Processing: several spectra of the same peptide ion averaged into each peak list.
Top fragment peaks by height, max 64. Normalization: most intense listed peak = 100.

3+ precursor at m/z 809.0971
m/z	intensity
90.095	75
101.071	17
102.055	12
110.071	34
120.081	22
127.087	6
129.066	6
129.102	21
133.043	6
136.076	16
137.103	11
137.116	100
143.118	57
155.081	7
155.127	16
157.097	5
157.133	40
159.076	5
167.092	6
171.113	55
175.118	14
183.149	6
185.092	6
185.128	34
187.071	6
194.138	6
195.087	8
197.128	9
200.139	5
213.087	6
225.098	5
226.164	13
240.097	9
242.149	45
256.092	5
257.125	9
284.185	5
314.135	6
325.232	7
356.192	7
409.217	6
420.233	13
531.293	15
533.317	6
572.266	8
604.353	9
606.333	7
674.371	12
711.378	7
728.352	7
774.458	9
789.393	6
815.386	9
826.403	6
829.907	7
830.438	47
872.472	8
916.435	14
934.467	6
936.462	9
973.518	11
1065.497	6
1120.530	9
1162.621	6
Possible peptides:
1. AVALK(+8)EAMEPEFKTYQQQVAK(+8), probability 90%
PTMs: a heavy SILAC label on K5 and a heavy SILAC label on K21
Monoisotopic mass: 2424.2694 Da
Source protein: Serine hydroxymethyltransferase (glyA, P0A825)
Stretches of unproven order: A1-V2, L4-K13, Y15-Q18
Peak identities: 101.071: imm Q, 102.055: imm E, 120.081: imm F, 136.076: imm Y, 137.116: y1-18, 143.118: a2, 155.127: y1, 171.113: b2, 226.164: y2, 242.149: b3, 325.232: y3, 356.192: internal-QQV, 872.472: y7, 973.518: y8

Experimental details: Species sampled: Escherichia coli. The fragments were produced by HCD.